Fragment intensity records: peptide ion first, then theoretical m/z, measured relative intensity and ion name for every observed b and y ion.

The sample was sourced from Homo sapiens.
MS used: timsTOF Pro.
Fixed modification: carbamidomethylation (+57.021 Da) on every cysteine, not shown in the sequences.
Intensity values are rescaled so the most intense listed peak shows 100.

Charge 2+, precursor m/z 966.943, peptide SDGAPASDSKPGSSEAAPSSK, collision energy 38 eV
418.230 / 16 = y4
499.215 / 100 = b6
701.274 / 95 = b8
788.306 / 57 = b9
920.432 / 84 = y10
1013.453 / 16 = b11
1017.485 / 86 = y11
1157.507 / 16 = b13
1347.639 / 16 = y14
1515.656 / 16 = b17
1602.761 / 84 = y17

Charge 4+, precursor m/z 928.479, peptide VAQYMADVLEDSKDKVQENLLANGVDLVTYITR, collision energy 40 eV
276.167 / 33 = y2
299.171 / 100 = b3
389.251 / 58 = y3
462.235 / 23 = b4
552.314 / 58 = y4
593.275 / 31 = b5
653.362 / 73 = y5
661.359 / 20 = y12++
752.430 / 71 = y6
865.514 / 46 = y7
878.408 / 10 = b8
980.541 / 56 = y8
1136.631 / 55 = y10
1139.057 / 50 = b20++
1195.599 / 11 = b21++
1250.674 / 88 = y11
1296.187 / 26 = y23++
1316.650 / 60 = b24++
1321.711 / 38 = y12
1423.698 / 11 = b26++
1434.795 / 11 = y13
1565.715 / 60 = b14

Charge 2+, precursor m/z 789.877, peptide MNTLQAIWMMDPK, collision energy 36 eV
244.166 / 100 = y2
246.091 / 37 = b2
347.138 / 85 = b3
359.193 / 41 = y3
460.222 / 8 = b4
490.233 / 76 = y4
588.281 / 37 = b5
621.273 / 27 = y5
659.318 / 43 = b6
772.402 / 64 = b7
807.353 / 86 = y6
920.437 / 29 = y7
958.482 / 16 = b8
991.474 / 35 = y8
1089.522 / 28 = b9
1119.533 / 33 = y9
1232.617 / 32 = y10
1333.664 / 38 = y11
1432.642 / 30 = b12

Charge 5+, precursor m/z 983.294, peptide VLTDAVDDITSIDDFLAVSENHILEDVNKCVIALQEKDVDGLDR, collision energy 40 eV
500.271 / 22 = b5
599.340 / 70 = b6
789.374 / 100 = y7
829.394 / 80 = b8
942.478 / 45 = b9
1174.570 / 50 = y10

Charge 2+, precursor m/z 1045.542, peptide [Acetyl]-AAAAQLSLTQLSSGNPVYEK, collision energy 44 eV
256.129 / 39 = b3
276.155 / 59 = y2
327.166 / 51 = b4
439.219 / 42 = y3
455.225 / 60 = b5
538.287 / 32 = y4
568.309 / 100 = b6
635.340 / 79 = y5
655.341 / 78 = b7
749.383 / 18 = y6
768.425 / 39 = b8
806.404 / 8 = y7
869.473 / 87 = b9
893.436 / 43 = y8
980.468 / 10 = y9
997.531 / 55 = b10
1093.552 / 18 = y10
1110.615 / 10 = b11
1197.647 / 57 = b12
1221.611 / 45 = y11
1322.659 / 50 = y12
1435.743 / 21 = y13
1522.775 / 21 = y14
1635.859 / 25 = y15

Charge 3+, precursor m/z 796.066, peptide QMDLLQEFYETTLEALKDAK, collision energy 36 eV
333.177 / 56 = y3
375.133 / 32 = b3
444.263 / 62 = y8++
461.272 / 82 = y4
488.217 / 48 = b4
494.787 / 55 = y9++
574.356 / 79 = y5
601.301 / 34 = b5
609.832 / 58 = y11++
645.393 / 20 = y6
691.364 / 70 = y12++
729.360 / 74 = b6
764.898 / 49 = y13++
774.436 / 49 = y7
829.420 / 65 = y14++
858.403 / 43 = b7
887.520 / 72 = y8
893.449 / 73 = y15++
949.991 / 100 = y16++
988.567 / 35 = y9
1005.471 / 69 = b8
1064.046 / 61 = y18++
1089.615 / 28 = y10
1129.567 / 44 = y19++
1218.658 / 38 = y11
1528.789 / 12 = y13
1657.832 / 22 = y14

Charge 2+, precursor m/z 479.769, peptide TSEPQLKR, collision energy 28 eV
416.298 / 83 = y3
544.357 / 95 = y4
641.409 / 100 = y5
770.452 / 49 = y6
784.420 / 46 = b7
857.484 / 56 = y7